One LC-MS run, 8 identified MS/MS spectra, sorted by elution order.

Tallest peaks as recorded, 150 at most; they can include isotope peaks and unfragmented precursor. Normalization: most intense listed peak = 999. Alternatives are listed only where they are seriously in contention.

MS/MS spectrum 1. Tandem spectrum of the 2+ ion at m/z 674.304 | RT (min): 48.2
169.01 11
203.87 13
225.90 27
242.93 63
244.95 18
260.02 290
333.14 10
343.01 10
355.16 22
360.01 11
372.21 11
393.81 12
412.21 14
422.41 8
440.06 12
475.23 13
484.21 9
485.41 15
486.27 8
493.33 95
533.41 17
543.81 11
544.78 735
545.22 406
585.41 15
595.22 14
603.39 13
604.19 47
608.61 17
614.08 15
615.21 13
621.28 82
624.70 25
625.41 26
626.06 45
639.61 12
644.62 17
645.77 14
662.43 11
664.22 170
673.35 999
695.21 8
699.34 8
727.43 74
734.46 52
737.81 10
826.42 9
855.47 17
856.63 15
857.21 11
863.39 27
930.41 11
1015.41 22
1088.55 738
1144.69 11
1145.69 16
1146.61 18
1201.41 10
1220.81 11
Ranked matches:
1. VC[Carbamidomethyl]PQEIQC[Carbamidomethyl]EGK (prob. 99%)
Identified fragments: 493.33 y4, 621.28 y5, 734.46 y6, 863.39 y7, 1088.55 y9, 544.78 y9^2+, 624.70 y10^2+, 260.02 b2, 614.08 b5, 727.43 b6, 855.47 b7, 1015.41 b8, 604.19 y5-NH3

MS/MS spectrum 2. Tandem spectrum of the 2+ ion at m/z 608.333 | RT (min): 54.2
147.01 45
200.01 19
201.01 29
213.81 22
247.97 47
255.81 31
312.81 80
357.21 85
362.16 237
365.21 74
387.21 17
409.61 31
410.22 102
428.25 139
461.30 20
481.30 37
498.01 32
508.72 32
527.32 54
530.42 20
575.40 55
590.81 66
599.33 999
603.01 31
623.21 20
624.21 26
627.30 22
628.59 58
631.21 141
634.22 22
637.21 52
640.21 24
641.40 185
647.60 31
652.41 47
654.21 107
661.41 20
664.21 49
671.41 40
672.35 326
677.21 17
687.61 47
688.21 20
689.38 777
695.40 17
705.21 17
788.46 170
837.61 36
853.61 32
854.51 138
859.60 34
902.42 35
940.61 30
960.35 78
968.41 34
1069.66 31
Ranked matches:
1. GVVTAVNNVNTK (prob. 99%)
Identified fragments: 147.01 y1, 362.16 y3, 461.30 y4, 575.40 y5, 689.38 y6, 788.46 y7, 859.60 y8, 357.21 b4, 428.25 b5, 527.32 b6, 641.40 b7, 854.51 b9, 968.41 b10, 1069.66 b11, 671.41 y6-H2O, 672.35 y6-NH3, 410.22 b5-H2O, 940.61 a10, 599.33 precursor-H2O^2+

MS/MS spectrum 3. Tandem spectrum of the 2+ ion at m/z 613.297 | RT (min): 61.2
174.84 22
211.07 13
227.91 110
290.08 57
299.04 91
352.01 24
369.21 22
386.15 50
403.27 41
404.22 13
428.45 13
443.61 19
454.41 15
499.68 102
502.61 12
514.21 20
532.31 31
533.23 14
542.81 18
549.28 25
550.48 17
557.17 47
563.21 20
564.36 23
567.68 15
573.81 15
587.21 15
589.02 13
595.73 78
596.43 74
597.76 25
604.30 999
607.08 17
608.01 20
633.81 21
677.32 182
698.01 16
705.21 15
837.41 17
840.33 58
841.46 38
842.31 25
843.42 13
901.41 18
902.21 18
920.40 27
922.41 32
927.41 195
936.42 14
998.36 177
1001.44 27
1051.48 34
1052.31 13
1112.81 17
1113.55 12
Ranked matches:
1. INASYNC[Carbamidomethyl]IDR (prob. 99%)
Identified fragments: 174.84 y1, 290.08 y2, 403.27 y3, 563.21 y4, 677.32 y5, 840.33 y6, 927.41 y7, 998.36 y8, 499.68 y8^2+, 227.91 b2, 299.04 b3, 549.28 b5, 1051.48 b9, 369.21 b4-NH3, 532.31 b5-NH3, 604.30 precursor-H2O^2+, 404.22 y3 isotope, 533.23 b5-NH3 isotope, 841.46 y6 isotope, 1052.31 b9 isotope

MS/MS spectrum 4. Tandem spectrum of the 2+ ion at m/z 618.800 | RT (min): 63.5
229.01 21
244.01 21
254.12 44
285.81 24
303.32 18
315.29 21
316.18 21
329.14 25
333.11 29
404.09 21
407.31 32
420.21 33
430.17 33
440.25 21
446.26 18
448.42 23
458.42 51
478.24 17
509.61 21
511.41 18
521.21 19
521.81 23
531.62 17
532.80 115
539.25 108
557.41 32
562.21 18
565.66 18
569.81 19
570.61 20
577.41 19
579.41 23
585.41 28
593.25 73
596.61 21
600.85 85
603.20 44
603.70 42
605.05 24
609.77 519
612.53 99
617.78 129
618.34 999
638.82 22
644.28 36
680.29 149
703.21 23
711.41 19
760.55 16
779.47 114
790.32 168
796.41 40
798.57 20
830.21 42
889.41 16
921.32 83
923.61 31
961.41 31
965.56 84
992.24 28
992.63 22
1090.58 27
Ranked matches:
1. ATVGEVSDAMEK (prob. 99%)
Identified fragments: 407.31 y3, 478.24 y4, 593.25 y5, 680.29 y6, 779.47 y7, 965.56 y9, 532.80 y10^2+, 329.14 b4, 458.42 b5, 557.41 b6, 644.28 b7, 830.21 b9, 961.41 b10, 1090.58 b11, 254.12 b3-H2O, 440.25 b5-H2O, 539.25 b6-H2O, 609.77 precursor-H2O^2+

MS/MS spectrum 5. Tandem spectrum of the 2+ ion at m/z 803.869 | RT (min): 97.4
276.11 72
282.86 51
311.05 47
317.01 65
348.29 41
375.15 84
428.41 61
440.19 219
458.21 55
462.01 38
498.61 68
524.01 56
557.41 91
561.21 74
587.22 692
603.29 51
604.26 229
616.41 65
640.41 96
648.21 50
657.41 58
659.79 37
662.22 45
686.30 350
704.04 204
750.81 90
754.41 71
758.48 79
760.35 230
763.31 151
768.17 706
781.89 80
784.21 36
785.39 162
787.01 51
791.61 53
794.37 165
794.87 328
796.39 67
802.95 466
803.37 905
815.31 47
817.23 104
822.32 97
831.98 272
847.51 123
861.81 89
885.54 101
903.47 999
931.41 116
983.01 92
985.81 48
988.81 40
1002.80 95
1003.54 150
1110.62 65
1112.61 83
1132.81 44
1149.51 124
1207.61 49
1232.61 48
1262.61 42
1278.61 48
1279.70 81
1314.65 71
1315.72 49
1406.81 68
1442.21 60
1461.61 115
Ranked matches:
1. EAGAEFVGNEDLVEK (prob. 99%)
Identified fragments: 276.11 y2, 375.15 y3, 603.29 y5, 903.47 y8, 1149.51 y10, 1278.61 y11, 1406.81 y13, 704.04 y13^2+, 458.21 b5, 1232.61 b12, 885.54 y8-H2O, 311.05 b4-H2O, 440.19 b5-H2O, 587.22 b6-H2O, 686.30 b7-H2O, 1314.65 b13-NH3, 794.87 precursor-H2O^2+, 1315.72 b13-NH3 isotope

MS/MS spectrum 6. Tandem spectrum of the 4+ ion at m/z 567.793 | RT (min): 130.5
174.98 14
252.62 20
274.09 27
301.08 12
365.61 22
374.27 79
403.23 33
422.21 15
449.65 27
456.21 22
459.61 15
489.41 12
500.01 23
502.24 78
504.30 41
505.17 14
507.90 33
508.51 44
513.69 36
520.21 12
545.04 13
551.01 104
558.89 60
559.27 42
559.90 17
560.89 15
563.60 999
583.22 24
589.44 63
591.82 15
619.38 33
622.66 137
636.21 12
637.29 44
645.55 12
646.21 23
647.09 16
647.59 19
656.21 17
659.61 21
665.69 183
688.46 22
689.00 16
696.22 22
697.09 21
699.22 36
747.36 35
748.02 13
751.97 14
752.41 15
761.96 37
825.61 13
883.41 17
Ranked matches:
1. MMPIHRPAPLFTEQDTEVR (prob. 99%)
Identified fragments: 274.09 y2, 403.23 y3, 504.30 y4, 252.62 y4^2+, 747.36 y6, 374.27 y6^2+, 551.01 b14^3+, 622.66 b16^3+, 665.69 b17^3+, 563.60 precursor-H2O^4+, 505.17 y4 isotope

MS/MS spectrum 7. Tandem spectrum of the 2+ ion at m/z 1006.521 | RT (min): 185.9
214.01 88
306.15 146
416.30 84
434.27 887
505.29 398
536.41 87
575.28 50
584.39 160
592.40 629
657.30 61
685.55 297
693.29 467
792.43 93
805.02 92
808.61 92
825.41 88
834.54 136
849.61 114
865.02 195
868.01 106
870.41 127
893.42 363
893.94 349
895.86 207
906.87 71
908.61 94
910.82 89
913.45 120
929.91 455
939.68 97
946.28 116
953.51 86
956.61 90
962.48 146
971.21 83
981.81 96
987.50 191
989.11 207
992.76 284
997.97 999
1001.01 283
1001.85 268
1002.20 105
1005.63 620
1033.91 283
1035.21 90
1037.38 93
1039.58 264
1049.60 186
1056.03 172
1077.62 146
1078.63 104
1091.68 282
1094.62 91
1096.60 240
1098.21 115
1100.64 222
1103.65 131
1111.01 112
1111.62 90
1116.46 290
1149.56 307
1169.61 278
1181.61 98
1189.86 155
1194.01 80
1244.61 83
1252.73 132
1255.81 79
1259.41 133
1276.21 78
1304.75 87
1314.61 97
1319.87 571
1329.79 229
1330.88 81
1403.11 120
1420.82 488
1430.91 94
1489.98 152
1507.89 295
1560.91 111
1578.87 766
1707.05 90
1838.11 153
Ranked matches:
1. ILPLVGQLEQEVTSAQMR (prob. 99%)
Identified fragments: 306.15 y2, 434.27 y3, 505.29 y4, 592.40 y5, 693.29 y6, 792.43 y7, 1049.60 y9, 893.42 y16^2+, 536.41 b5, 834.54 b8, 1091.68 b10, 1319.87 b12, 1420.82 b13, 1507.89 b14, 1578.87 b15, 1707.05 b16, 1838.11 b17, 416.30 y3-H2O, 1560.91 b15-H2O, 997.97 precursor-H2O^2+

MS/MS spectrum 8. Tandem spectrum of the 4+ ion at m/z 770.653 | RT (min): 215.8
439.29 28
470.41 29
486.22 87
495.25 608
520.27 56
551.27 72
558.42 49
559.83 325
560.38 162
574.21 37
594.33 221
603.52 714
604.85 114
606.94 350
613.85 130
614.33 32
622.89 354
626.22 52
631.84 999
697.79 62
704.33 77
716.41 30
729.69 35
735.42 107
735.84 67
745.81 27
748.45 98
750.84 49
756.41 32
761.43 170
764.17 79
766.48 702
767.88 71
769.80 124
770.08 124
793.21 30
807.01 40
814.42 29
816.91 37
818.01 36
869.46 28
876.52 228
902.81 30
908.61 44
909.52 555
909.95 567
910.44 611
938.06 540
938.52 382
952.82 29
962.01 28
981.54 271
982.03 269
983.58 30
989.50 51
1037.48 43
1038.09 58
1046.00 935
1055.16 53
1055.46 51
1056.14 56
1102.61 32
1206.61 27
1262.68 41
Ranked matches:
1. HATPLLDQLESGPWPSFVSDLKQEAASR (prob. 90%)
Identified fragments: 767.88 y14^2+, 909.95 y16^2+, 606.94 y16^3+, 938.06 y17^2+, 981.54 y18^2+, 1046.00 y19^2+, 1102.61 y20^2+, 735.42 y20^3+, 520.27 b5, 748.45 b7, 876.52 b8, 989.50 b9, 495.25 b9^2+, 559.83 b10^2+, 603.52 b11^2+, 1262.68 b12, 631.84 b12^2+, 766.48 precursor-H2O^4+

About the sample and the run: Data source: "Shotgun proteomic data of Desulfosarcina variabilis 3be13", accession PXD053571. Biological source: Desulfosarcina variabilis str. Montpellier. Digestion was done with trypsin. Instrument = Bruker Daltonics amaZon series. Fragment masses are of low resolution, good to about 0.5 m/z.